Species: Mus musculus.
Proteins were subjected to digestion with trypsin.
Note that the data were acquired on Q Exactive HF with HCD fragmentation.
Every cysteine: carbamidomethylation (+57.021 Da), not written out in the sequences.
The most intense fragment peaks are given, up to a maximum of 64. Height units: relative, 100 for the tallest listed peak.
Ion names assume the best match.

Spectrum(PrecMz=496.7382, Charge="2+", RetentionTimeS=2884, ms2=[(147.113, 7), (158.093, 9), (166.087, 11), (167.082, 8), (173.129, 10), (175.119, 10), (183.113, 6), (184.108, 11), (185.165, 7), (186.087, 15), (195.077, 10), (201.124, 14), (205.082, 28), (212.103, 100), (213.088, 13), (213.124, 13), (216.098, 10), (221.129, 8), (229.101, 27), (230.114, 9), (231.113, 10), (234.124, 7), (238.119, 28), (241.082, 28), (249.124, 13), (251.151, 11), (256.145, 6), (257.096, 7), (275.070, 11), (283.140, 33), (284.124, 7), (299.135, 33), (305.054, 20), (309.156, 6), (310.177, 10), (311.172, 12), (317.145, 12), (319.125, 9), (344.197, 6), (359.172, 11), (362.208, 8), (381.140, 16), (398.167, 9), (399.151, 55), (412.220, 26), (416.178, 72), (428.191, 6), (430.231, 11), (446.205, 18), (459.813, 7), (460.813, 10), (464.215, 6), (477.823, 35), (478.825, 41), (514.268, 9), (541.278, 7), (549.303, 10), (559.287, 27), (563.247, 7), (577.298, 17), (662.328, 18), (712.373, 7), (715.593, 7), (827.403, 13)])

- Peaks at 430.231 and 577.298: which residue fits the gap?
  The residue matching the gap of 147.067 is phenylalanine (F), residue mass 147.068.

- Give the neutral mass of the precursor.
  991.462 Da, i.e. (m/z − 1.00728) × 2.

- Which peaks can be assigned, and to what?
  205.082 (y(2) +AD), 319.125 (y(3) +N), 416.178 (y(4) +P), 563.247 (y(5) +F), 201.124 (b(2) +LS), 430.231 (b(4) +QT), 577.298 (b(5) +F), 398.167 (y(4)-H2O), 399.151 (y(4)-NH3), 183.113 (b(2)-H2O), 311.172 (b(3)-H2O), 412.220 (b(4)-H2O), 559.287 (b(5)-H2O), 173.129 (a(2)), 549.303 (a(5)), 283.140 (internal PNA), 299.135 (internal SQT-H2O), 317.145 (internal SQT), 359.172 (internal FPN), 464.215 (internal SQTF)

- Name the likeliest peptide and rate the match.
  LSQTFPNAD
Reliability: very strong, 99%
Lower-ranked matches: none close

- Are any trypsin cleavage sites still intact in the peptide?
  No missed sites.

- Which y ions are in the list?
  y2, y3, y4 and y5.

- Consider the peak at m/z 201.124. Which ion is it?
  The annotation at m/z 201.124 is b(2), which stands for the first 2 residues (LS), charge 1+.

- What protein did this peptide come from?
  Albumin (Alb, P07724), residues 243 to 251.